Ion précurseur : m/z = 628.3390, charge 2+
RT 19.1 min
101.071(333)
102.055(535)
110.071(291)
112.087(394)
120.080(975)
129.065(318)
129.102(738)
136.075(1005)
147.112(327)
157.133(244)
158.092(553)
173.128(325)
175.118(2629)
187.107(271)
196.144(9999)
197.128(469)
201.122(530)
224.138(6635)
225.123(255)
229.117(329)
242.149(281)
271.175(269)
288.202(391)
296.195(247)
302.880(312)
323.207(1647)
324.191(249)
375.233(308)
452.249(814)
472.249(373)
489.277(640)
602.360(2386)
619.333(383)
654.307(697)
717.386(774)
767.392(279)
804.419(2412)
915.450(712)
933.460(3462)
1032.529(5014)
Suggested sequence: unknown
Measured neutral mass: 1254.663 Da

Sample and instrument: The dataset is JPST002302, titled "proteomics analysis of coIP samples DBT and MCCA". Source species: Mus musculus. Protein digestion was performed with trypsin. Fragmentation by HCD; spectra measured on Q Exactive.